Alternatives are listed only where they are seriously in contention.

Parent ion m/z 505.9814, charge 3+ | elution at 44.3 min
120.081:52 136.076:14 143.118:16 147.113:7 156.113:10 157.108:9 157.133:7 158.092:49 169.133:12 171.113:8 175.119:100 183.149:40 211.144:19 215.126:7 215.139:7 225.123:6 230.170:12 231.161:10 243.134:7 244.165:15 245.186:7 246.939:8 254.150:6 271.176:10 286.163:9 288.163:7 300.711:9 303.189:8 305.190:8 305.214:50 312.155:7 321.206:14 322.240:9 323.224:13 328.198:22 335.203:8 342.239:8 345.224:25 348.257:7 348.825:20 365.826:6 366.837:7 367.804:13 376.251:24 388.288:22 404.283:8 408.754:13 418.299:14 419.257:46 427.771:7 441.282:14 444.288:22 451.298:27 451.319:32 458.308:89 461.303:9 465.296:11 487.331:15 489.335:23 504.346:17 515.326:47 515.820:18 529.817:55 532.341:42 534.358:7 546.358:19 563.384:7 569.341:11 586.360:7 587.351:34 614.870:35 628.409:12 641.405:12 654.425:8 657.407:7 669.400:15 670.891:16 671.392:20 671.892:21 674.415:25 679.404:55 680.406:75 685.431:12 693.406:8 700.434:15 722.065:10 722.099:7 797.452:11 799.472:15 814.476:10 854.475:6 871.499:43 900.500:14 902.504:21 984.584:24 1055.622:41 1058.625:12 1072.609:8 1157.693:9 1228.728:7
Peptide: [TMTpro]-RAIGNIELGIR (prob. 0.99)
Calculated mass: 1514.9218 Da | Matched intensity: 43% | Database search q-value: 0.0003 | Taxon: Rattus norvegicus | Neutral mass: 1514.922 Da
Interpreted peaks: y1 = 175.119; y3 = 345.224; y4 = 458.308; y5 = 587.351; y6 = 700.434; y7 = 814.476; y8 = 871.499; y9 = 984.584; y10 = 1055.622; b1²⁺ = 231.161; b3²⁺ = 323.224; b5²⁺ = 408.754; b6²⁺ = 465.296; b7 = 1058.625; b7²⁺ = 529.817; b8²⁺ = 586.360; b9 = 1228.728; b9²⁺ = 614.870; y1-H2O = 157.108; y1-NH3 = 158.092; y2-NH3 = 271.176; y3-NH3 = 328.198; y4-NH3 = 441.282; y5-H2O = 569.341; y7-NH3 = 797.452; y8-NH3 = 854.475; b2-NH3 = 515.326; b3-NH3 = 628.409; b4-NH3 = 685.431; b5-NH3 = 799.472; cleaved tag = 305.214

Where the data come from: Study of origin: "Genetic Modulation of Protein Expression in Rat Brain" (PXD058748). The sample analysed here came from Rattus norvegicus. Conditions of this sample: material: whole brain. Protein digestion was performed with trypsin. Setup: Orbitrap Fusion, HCD.